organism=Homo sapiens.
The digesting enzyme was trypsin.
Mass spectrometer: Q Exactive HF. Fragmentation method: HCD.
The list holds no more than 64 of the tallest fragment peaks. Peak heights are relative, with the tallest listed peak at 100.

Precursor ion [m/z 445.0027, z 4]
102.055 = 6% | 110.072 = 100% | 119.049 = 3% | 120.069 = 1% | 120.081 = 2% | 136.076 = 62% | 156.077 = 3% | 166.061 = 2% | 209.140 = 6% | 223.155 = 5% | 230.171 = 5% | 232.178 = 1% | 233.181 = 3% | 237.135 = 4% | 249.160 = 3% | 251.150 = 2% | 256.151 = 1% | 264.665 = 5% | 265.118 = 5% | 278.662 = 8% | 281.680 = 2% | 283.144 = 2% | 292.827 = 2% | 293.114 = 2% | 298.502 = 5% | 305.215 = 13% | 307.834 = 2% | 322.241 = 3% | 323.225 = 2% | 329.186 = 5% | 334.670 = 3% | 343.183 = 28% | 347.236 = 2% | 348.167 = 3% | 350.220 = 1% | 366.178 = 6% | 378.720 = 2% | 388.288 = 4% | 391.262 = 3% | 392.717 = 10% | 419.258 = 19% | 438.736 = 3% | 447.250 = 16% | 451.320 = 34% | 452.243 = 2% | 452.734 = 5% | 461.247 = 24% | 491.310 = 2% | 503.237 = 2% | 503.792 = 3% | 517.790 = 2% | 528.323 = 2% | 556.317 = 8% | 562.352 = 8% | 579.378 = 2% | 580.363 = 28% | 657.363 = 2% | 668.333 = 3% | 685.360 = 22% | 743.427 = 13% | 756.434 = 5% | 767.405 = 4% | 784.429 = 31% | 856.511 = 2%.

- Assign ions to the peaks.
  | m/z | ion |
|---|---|
| 451.320 | y_1 +K[TMTpro] |
| 580.363 | y_2 +E |
| 743.427 | y_3 +Y |
| 856.511 | y_4 +I |
| 419.258 | b_1 +[TMTpro]-N |
| 556.317 | b_2 +H |
| 278.662 | b_2^2 |
| 685.360 | b_3 +E |
| 343.183 | b_3^2 |
| 784.429 | b_4 +V |
| 392.717 | b_4^2 |
| 461.247 | b_5^2 +H |
| 307.834 | b_5^3 |
| 517.790 | b_6^2 +I |
| 562.352 | y_2-H2O |
| 281.680 | y_2-H2O^2 |
| 668.333 | b_3-NH3 |
| 334.670 | b_3-NH3^2 |
| 767.405 | b_4-NH3 |
| 452.243 | b_5-H2O^2 |
| 452.734 | b_5-NH3^2 |
| 391.262 | a_1 |
| 528.323 | a_2 |
| 657.363 | a_3 |
| 756.434 | a_4 |
| 209.140 | VH-CO internal |
| 223.155 | HI-CO internal |
| 237.135 | VH internal |
| 251.150 | HI internal |
| 265.118 | YE-CO internal |
| 293.114 | YE internal |
| 348.167 | HEV-H2O internal |
| 350.220 | VHI internal |
| 366.178 | HEV internal |
| 503.237 | HEVH internal |
| 102.055 | immonium E |
| 110.072 | immonium H |
| 136.076 | immonium Y |
| 305.215 | tag ion |

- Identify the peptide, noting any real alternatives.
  {"[TMTpro]-NHEVHIYEK[TMTpro]": "99%"}